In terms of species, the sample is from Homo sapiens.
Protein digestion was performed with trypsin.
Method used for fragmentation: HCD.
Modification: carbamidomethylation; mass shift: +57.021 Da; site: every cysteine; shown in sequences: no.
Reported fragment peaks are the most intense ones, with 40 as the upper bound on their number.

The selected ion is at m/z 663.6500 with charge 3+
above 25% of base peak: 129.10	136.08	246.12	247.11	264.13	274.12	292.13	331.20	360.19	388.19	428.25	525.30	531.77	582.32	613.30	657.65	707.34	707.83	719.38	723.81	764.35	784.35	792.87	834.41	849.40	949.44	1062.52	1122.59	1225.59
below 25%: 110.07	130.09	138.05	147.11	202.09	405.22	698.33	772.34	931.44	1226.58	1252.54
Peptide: QYLGNSTYLDDHGPPPSK
ID confidence: very strong, 99%
Precursor error: +0.3 ppm | Bonds covered: 13 of 17 | Protein's organism: Homo sapiens | Measured neutral mass: 1987.928 Da
Ion assignments:
Imm-H: 110.07
y1-H2O: 129.10
y1-NH3: 130.09
Imm-Y: 136.08
y1: 147.11
a2: 264.13
b2-H2O: 274.12
b2: 292.13
y3: 331.20
y7^2+: 360.19
b3-NH3: 388.19
b3: 405.22
y4: 428.25
y5: 525.30
y10^2+: 531.77
y6: 582.32
y11^2+: 613.30
precursor-H2O^3+: 657.65
y13-H2O^2+: 698.33
y13^2+: 707.34
y7: 719.38
b13-H2O^2+: 723.81
b7: 764.35
b14-H2O^2+: 772.34
y15-NH3^2+: 784.35
y15^2+: 792.87
y8: 834.41
y16^2+: 849.40
y9-H2O: 931.44
y9: 949.44
y10: 1062.52
y11: 1225.59
b11-H2O: 1252.54